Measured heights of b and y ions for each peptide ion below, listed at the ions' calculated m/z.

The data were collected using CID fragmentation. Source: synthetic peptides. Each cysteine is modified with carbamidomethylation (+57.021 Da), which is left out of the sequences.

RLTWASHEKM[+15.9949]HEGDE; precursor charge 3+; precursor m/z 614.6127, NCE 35
263.0874[7] y2
426.7274[36] b7²⁺
431.1740[14] y7²⁺
449.1514[14] y4
491.2487[71] b8²⁺
495.6953[7] y8²⁺
555.2961[36] b9²⁺
557.3195[21] b4
564.2247[43] y9²⁺
586.2103[29] y5
628.3566[29] b5
697.3433[100] b11²⁺
715.3886[57] b6
733.2457[14] y6
761.8646[43] b12²⁺
786.8228[14] y13²⁺
790.3754[14] b13²⁺
843.3649[14] y14²⁺
847.8888[14] b14²⁺
852.4475[21] b7
861.3407[29] y7
981.4901[14] b8
990.3833[21] y8

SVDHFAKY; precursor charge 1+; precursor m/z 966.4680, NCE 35
381.2133[1] y3
439.1936[12] b4
528.2817[5] y4
586.2620[70] b5
657.2991[91] b6
665.3406[43] y5
780.3675[9] y6
785.3940[100] b7

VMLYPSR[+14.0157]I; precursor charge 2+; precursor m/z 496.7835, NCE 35
231.1162[43] b2
243.6554[1] y4²⁺
302.2187[1] y2
344.2002[35] b3
381.7291[10] y6²⁺
389.2507[2] y3
431.2362[7] b7²⁺
447.2493[6] y7²⁺
486.3035[97] y4
507.2636[28] b4
604.3163[1] b5
649.3668[58] y5
691.3484[1] b6
762.4509[100] y6
893.4913[1] y7

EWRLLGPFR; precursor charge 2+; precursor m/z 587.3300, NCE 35
175.1190[2] y1
419.2401[2] y3
429.7690[1] y7²⁺
472.2303[3] b3
476.2616[8] y4
522.8087[100] y8²⁺
698.3984[3] b5
702.4297[7] y6
755.4199[2] b6
999.5411[4] b8

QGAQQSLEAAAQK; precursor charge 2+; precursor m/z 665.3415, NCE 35
257.1244[17] b3
275.1714[6] y2
346.2085[44] y3
385.1830[11] b4
417.2456[39] y4
488.2827[50] y5
513.2416[6] b5
572.8015[6] y11²⁺
600.2736[11] b6
617.3253[78] y6
730.4094[39] y7
817.4414[100] y8
842.4003[11] b8
945.5000[44] y9
984.4745[11] b10
1055.5116[6] b11
1073.5586[17] y10
1183.5702[11] b12

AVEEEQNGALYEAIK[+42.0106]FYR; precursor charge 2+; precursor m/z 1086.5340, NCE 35
338.1823[7] y2
429.1980[2] b4
485.2507[40] y3
558.2406[5] b5
622.8373[2] y9²⁺
655.3562[100] y4
658.3559[2] y10²⁺
686.2991[8] b6
686.8666[3] y11²⁺
743.8881[1] y12²⁺
768.4403[30] y5
800.3421[12] b7
839.4774[46] y6
844.4123[2] b15²⁺
857.3635[8] b8
872.4387[5] y14²⁺
917.9465[1] b16²⁺
928.4007[21] b9
936.9600[22] y15²⁺
968.5200[60] y7
999.4782[5] b17²⁺
1001.4813[12] y16²⁺
1041.4847[36] b10
1051.0155[7] y17²⁺
1131.5834[80] y8
1204.5481[24] b11
1244.6674[62] y9
1315.7045[16] y10
1333.5907[16] b12
1372.7260[39] y11
1404.6278[14] b13
1486.7689[23] y12
1517.7118[34] b14
1614.8275[9] y13
1687.8174[22] b15
1743.8701[2] y14
1834.8857[9] b16
1872.9126[1] y15
1997.9491[11] b17

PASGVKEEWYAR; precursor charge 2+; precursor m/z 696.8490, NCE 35
246.1561[8] y2
256.1292[5] b3
313.1506[10] b4
335.1819[1] b7²⁺
409.2194[7] y3
412.2191[16] b5
427.1956[3] y6²⁺
491.2431[12] y7²⁺
492.7429[6] b9²⁺
540.3140[12] b6
569.2880[11] y9²⁺
574.2745[55] b10²⁺
595.2987[35] y4
609.7931[14] b11²⁺
612.8040[100] y10²⁺
648.3226[63] y11²⁺
669.3566[16] b7
724.3413[27] y5
798.3992[15] b8
853.3839[62] y6
981.4789[69] y7
984.4785[9] b9
1080.5472[7] y8
1137.5687[9] y9
1147.5419[8] b10
1218.5790[7] b11
1224.6007[12] y10
1295.6378[3] y11